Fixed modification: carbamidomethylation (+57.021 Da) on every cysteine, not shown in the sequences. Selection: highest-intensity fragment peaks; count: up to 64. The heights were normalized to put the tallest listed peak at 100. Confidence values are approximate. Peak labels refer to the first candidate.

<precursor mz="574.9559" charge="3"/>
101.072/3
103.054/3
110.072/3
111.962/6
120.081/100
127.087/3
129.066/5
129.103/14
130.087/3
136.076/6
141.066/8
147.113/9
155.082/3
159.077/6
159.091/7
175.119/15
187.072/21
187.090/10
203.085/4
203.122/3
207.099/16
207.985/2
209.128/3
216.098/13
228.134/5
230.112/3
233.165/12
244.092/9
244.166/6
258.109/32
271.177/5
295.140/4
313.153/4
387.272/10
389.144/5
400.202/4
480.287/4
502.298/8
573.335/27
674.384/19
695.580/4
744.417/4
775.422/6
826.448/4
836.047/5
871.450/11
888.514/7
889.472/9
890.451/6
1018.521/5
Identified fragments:
175.119,y1
387.272,y3
502.298,y4
573.335,y5
674.384,y6
889.472,y8
187.072,b2
258.109,b3
271.177,y2-17
159.077,a2
230.112,a3
101.072,AG-28 internal
129.066,AG internal
203.085,AM internal
216.098,NT internal
228.134,VAG internal
120.081,F immonium
Top hit: ADAMVAGAFNTTADVLR (prob. 0.99)
Modifications: none
Calculated monoisotopic mass: 1721.8407 Da
Precursor error: +3.0 ppm
Backbone bonds with an ion: 8 of 16
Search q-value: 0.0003
Precursor neutral mass: 1721.846 Da

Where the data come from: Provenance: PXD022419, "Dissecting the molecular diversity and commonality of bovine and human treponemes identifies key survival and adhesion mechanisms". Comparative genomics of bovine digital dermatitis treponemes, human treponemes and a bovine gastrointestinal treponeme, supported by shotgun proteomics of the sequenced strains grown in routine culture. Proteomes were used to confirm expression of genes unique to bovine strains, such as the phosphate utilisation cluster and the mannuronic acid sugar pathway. The digesting enzyme was trypsin. Note that the instrument was Q Exactive.